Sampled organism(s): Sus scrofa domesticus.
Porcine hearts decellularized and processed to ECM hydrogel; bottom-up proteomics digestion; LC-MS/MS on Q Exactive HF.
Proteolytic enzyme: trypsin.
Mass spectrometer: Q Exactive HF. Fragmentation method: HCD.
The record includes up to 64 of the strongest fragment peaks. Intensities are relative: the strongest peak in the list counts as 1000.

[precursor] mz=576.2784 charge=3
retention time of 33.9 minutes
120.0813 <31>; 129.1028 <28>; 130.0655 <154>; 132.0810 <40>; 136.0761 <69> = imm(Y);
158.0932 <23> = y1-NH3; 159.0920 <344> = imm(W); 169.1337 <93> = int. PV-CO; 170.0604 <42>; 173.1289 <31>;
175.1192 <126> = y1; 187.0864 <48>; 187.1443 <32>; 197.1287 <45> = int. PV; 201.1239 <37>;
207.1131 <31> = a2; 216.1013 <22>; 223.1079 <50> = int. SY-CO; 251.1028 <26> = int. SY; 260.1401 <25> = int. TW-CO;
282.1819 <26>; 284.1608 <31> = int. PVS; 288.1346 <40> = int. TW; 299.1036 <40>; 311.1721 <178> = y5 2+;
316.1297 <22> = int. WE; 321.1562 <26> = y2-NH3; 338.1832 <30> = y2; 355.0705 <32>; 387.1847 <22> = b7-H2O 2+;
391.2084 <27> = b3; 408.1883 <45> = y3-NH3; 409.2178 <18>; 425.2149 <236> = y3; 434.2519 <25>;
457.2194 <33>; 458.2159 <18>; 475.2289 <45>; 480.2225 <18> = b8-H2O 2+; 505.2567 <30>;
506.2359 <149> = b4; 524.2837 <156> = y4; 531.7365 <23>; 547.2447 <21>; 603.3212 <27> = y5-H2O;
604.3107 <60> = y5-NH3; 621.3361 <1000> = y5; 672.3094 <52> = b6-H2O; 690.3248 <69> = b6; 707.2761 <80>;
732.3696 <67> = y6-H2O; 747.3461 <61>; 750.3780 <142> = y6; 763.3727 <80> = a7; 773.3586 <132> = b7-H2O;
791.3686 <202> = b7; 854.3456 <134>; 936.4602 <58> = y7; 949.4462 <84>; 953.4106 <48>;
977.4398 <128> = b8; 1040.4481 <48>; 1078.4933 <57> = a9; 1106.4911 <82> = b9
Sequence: AYRDPSTWEPVSYR, probability 0.99
Mass error: +1.3 ppm
Share of listed intensity explained: 76%
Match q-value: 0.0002
Observed mass: 1725.813 Da